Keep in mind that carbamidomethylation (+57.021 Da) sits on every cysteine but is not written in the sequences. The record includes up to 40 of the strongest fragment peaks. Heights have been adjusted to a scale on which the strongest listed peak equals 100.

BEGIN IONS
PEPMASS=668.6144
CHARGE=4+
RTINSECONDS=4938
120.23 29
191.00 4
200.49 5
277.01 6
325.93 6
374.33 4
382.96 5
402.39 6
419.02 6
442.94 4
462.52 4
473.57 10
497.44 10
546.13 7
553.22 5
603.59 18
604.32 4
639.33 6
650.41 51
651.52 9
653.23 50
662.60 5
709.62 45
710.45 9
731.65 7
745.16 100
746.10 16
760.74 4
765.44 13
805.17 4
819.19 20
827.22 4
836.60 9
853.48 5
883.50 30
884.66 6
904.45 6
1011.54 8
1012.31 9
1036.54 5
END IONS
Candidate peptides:
1) LRAPLREGAAVAVLAFEAADPTGYGR | probable, 90%
Calculated monoisotopic mass: 2670.4242 Da
Error: +1.6 ppm
Share of listed intensity explained: 76%
Bond coverage: 10 of 25
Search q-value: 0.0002
Precursor neutral mass: 2670.428 Da
Order not shown by the fragments: L1-A10, V11-A12, T22-R26
Peak assignments: 553.22 [y5]; 650.41 [y6]; 325.93 [y6 2+]; 765.44 [y7]; 1036.54 [y10]; 819.19 [y16 2+]; 603.59 [b12 2+]; 653.23 [b13 2+]; 709.62 [b14 2+]; 473.57 [b14 3+]; 745.16 [b15 2+]; 497.44 [b15 3+]; 883.50 [b17 2+]; 1011.54 [b20 2+]; 836.60 [b7 or y8]; 120.23 [immonium F]; 651.52 [y6 13C]

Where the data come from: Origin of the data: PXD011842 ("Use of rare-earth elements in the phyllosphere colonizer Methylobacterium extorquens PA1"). Sample species: Methylorubrum extorquens PA1. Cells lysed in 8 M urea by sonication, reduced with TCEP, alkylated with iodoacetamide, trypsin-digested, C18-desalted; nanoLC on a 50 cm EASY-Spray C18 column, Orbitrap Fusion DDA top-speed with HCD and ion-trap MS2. Sample conditions: strain: PA1; material: bacterial cells. Enzymatic digestion was performed using trypsin. The measurements used Orbitrap Fusion as the mass spectrometer and HCD for fragmentation. Expect fragment mass errors of up to 0.5 m/z.